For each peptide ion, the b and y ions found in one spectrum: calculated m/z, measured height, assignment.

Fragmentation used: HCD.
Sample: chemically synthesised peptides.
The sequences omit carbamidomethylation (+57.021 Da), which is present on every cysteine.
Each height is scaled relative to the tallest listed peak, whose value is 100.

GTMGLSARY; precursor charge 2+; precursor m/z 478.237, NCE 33
159.076 9 b2
182.081 1 y1
338.182 2 y2
347.138 4 b4
387.700 1 b8++
399.202 2 y7++
409.219 8 y3
460.222 1 b5
496.251 50 y4
609.336 20 y5
666.357 100 y6
797.397 32 y7

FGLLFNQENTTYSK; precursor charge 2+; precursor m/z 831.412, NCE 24
147.113 5 y1
205.097 11 b2
234.145 21 y2
318.181 68 b3
397.208 16 y3
431.265 24 b4
498.256 13 y4
542.749 3 y9++
578.334 11 b5
599.304 10 y5
616.283 8 y10++
672.825 19 y11++
692.377 5 b6
713.346 16 y6
729.367 10 y12++
757.878 5 y13++
820.435 3 b7
842.389 27 y7
949.478 3 b8
970.448 25 y8
1084.491 76 y9
1164.568 2 b10
1231.559 100 y10
1265.616 2 b11
1344.643 25 y11
1428.679 3 b12

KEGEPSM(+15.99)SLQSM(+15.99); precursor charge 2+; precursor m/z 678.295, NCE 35
166.053 64 y1
253.085 100 y2
258.145 6 b2
315.166 2 b3
381.144 10 y3
388.168 1 b7++
431.684 4 b8++
444.209 23 b4
488.226 1 b9++
494.228 2 y4
541.262 2 b5
552.255 1 b10++
581.260 2 y5
595.772 1 b11++
628.294 4 b6
775.329 5 b7
862.361 9 b8
912.380 6 y8
975.445 10 b9
1103.504 12 b10
1190.536 2 b11